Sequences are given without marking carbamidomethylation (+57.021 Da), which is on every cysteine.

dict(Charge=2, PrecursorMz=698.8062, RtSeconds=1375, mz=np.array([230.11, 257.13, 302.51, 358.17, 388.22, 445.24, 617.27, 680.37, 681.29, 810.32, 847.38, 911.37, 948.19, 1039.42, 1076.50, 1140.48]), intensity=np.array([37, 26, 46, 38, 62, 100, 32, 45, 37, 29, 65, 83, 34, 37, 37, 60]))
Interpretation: GAQTQTEEEM(ox)TR, strong
PTMs: oxidation on M10
Elemental formula: C53H89N17O25S
Theoretical neutral mass: 1395.5936 Da
Share of listed intensity explained: 54%
Cleavages seen: 5 of 11
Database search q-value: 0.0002
Protein match: Follistatin-related protein 1 (FSTL1, Q12841)
Position in protein: 274-285
Species: Homo sapiens
Measured neutral mass: 1395.598 Da
Residues whose order the peaks leave open: G1-Q3, E8-R12
Annotated peaks:
| m/z | ion |
|---|---|
| 230.11 | int(QT) |
| 257.13 | b3 |
| 358.17 | b4 |
| 681.29 | y5 |
| 810.32 | y6 |
| 847.38 | y7-CH4SO |
| 911.37 | y7 |
| 1039.42 | y8 |
| 1140.48 | y9 |

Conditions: Sample origin: Homo sapiens. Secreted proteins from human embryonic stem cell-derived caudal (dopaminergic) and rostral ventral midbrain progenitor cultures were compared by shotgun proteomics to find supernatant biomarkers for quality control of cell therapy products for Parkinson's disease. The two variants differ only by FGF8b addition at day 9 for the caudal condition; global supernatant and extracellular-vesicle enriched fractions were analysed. Digestion was done with trypsin. Method used for fragmentation: HCD.